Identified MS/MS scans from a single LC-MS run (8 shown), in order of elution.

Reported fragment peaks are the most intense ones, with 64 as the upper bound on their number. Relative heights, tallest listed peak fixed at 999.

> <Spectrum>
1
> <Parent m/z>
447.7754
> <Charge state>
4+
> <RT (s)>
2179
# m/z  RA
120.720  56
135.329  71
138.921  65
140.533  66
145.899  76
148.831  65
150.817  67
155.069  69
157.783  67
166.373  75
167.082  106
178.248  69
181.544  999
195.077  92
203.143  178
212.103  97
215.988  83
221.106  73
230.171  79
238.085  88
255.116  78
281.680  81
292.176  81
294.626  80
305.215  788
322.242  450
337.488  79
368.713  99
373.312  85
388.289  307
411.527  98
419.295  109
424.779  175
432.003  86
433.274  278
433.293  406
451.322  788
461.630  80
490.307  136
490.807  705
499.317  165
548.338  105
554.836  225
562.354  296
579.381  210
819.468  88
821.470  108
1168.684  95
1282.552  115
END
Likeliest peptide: [TMTpro]-QK[TMTpro]DQTQK[TMTpro], 99%
Precursor error: +0.1 ppm
Share of listed intensity explained: 44%
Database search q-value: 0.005
Taxon: Mus musculus
Observed mass: 1787.072 Da
Residues whose order the peaks leave open: none
Explained peaks:
451.322,y1+
579.381,y2+
433.274,b1+
433.293,b2++
490.807,b3++
554.836,b4++
562.354,y2-NH3+
281.680,y2-NH3++
424.779,b2-NH3++
305.215,whole tag

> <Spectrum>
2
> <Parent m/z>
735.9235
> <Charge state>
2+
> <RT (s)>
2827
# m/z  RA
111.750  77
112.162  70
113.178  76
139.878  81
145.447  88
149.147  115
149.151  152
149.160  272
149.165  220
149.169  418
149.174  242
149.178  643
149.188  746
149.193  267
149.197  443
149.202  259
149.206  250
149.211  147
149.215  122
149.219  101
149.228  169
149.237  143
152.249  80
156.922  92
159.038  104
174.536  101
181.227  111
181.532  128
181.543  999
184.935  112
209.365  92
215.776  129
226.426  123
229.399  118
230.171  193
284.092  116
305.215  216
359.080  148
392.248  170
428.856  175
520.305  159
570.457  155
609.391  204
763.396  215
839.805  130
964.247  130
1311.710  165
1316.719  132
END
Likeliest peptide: [TMTpro]-SQAGDVSAK[TMTpro], 90%
Precursor error: -0.7 ppm
Share of listed intensity explained: 10%
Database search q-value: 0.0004
Taxon: Mus musculus
Observed mass: 1469.832 Da
Residues whose order the peaks leave open: A3-D5, S7-K9
Explained peaks:
609.391,y3+
392.248,b1+
520.305,b2+
763.396,b5+
305.215,whole tag

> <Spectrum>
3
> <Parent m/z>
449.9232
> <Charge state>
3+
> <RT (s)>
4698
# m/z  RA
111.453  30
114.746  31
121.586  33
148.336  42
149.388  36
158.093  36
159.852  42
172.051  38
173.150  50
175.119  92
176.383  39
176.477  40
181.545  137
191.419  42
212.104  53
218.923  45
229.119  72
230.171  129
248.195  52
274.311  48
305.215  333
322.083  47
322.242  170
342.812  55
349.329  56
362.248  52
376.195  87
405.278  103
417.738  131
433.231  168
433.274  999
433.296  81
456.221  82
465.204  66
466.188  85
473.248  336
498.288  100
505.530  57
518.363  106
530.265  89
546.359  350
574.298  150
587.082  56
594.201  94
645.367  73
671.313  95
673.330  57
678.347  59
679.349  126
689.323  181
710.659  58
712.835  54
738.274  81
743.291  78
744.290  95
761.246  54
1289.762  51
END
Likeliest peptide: [TMTpro]-QLLDTPNSR, 99%
Precursor error: -0.1 ppm
Share of listed intensity explained: 51%
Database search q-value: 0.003
Taxon: Mus musculus
Observed mass: 1346.748 Da
Residues whose order the peaks leave open: N7-S8
Explained peaks:
175.119,y1+
376.195,y3+
473.248,y4+
574.298,y5+
689.323,y6+
433.274,b1+
546.359,b2+
158.093,y1-NH3+
456.221,y4-NH3+
671.313,y6-H2O+
405.278,a1+
518.363,a2+
212.104,internal PN
229.119,internal LD
305.215,whole tag

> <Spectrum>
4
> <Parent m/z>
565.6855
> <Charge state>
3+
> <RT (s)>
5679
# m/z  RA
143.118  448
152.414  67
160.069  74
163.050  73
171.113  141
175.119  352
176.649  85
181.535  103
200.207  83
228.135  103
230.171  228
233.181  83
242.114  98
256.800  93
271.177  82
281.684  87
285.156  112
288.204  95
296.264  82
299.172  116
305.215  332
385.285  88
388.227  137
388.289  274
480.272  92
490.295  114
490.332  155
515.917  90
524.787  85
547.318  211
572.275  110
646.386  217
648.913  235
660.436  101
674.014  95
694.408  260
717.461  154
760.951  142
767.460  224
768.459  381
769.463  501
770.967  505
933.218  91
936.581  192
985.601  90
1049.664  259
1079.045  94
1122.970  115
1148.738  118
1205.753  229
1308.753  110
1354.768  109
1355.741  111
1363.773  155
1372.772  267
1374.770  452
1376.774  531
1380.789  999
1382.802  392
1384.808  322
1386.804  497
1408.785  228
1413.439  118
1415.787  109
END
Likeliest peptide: [TMTpro]-GQGVLSEK[TMTpro]LR, 90%
Precursor error: +0.6 ppm
Share of listed intensity explained: 17%
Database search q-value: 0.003
Taxon: Mus musculus
Observed mass: 1694.035 Da
Residues whose order the peaks leave open: G1-Q2, S6-K8
Explained peaks:
175.119,y1+
288.204,y2+
936.581,y5+
1049.664,y6+
1148.738,y7+
1205.753,y8+
490.295,b2+
547.318,b3+
646.386,b4+
271.177,y2-NH3+
305.215,whole tag

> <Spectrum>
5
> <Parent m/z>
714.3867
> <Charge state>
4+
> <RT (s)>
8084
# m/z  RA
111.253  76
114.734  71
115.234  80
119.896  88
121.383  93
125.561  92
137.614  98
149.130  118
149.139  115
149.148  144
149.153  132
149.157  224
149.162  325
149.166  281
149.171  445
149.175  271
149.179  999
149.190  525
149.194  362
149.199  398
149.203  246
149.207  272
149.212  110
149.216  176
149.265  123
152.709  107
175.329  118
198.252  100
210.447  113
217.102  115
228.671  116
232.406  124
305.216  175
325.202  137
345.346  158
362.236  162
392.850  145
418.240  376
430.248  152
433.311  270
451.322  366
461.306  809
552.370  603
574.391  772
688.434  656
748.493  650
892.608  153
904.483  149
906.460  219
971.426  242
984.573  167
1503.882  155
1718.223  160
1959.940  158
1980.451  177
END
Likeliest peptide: [TMTpro]-GVLNM[Oxidation]SLTPSQGTHTFDPVTK[TMTpro], 90%
Precursor error: -0.5 ppm
Share of listed intensity explained: 33%
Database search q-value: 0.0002
Taxon: Mus musculus
Observed mass: 2853.518 Da
Residues whose order the peaks leave open: M5-D17, P18-V19
Explained peaks:
451.322,y1+
552.370,y2+
748.493,y4+
362.236,b1+
461.306,b2+
574.391,b3+
688.434,b4+
433.311,a2+
305.216,whole tag

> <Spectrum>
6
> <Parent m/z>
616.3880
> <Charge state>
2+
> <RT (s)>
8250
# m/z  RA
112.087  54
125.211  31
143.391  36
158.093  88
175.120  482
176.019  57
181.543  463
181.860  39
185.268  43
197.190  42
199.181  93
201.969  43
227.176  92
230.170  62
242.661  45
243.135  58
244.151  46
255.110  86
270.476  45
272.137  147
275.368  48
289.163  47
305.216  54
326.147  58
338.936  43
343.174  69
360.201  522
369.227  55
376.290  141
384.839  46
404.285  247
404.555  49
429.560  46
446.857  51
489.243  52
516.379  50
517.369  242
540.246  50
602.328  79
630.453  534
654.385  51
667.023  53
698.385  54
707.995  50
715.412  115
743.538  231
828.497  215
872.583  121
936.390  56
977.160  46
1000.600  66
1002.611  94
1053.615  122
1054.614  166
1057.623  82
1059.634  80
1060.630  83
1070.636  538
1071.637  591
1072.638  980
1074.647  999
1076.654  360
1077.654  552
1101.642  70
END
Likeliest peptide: [TMTpro]-VLLLEANR, 99%
Precursor error: -0.5 ppm
Share of listed intensity explained: 34%
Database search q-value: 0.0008
Observed mass: 1230.761 Da
Residues whose order the peaks leave open: none
Explained peaks:
175.120,y1+
289.163,y2+
360.201,y3+
489.243,y4+
602.328,y5+
715.412,y6+
828.497,y7+
404.285,b1+
517.369,b2+
630.453,b3+
743.538,b4+
872.583,b5+
158.093,y1-NH3+
272.137,y2-NH3+
343.174,y3-NH3+
698.385,y6-NH3+
376.290,a1+
112.087,immonium R-NH3
305.216,whole tag

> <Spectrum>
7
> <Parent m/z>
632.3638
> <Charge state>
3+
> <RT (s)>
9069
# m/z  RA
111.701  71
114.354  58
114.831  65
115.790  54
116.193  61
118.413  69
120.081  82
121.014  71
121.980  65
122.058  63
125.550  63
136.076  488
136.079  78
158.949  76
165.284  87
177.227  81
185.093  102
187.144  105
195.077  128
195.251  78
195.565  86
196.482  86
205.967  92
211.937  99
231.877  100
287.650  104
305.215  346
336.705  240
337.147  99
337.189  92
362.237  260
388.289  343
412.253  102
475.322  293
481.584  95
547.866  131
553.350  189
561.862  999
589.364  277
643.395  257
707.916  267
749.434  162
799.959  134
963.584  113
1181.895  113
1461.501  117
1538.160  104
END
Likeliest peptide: [TMTpro]-GINTK[TMTpro]YETTIF, 98%
Precursor error: -0.1 ppm
Share of listed intensity explained: 52%
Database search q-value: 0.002
Taxon: Mus musculus
Observed mass: 1894.070 Da
Residues whose order the peaks leave open: T4-K5, T8-F11
Explained peaks:
362.237,b1+
475.322,b2+
589.364,b3+
561.862,b5++
643.395,b6++
707.916,b7++
553.350,b5-NH3++
749.434,b8-H2O++
799.959,b9-H2O++
120.081,immonium F
136.076,immonium Y
305.215,whole tag

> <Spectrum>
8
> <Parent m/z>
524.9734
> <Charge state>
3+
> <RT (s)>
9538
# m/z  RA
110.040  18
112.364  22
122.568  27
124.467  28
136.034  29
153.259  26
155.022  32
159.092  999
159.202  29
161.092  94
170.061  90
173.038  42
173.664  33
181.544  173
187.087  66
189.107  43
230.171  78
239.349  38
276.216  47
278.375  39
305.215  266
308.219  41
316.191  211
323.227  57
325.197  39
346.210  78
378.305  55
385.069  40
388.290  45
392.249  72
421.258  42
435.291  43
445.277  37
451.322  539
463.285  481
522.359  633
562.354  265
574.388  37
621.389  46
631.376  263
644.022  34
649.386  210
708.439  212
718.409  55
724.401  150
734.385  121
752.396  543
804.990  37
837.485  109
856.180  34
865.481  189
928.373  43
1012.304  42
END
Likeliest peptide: [TMTpro]-SAVSCLWAK[TMTpro], 99%
Precursor error: -0.5 ppm
Share of listed intensity explained: 75%
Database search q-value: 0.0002
Observed mass: 1571.898 Da
Residues whose order the peaks leave open: none
Explained peaks:
451.322,y1+
522.359,y2+
708.439,y3+
392.249,b1+
463.285,b2+
562.354,b3+
649.386,b4+
752.396,b5+
865.481,b6+
346.210,y3-NH3++
445.277,b2-H2O+
631.376,b4-H2O+
734.385,b5-H2O+
435.291,a2+
621.389,a4+
724.401,a5+
837.485,a6+
159.092,immonium W
305.215,whole tag

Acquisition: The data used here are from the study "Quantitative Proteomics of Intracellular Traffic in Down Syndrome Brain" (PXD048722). The sample derives from Mus musculus. Experimental condition: strain: Ts65Dn x B6C3F1 offspring; material: cerebral cortex synaptic fraction; extract: Triton-insoluble synaptic fraction. Peptides were generated by digestion with trypsin. Instrument used: Orbitrap Fusion.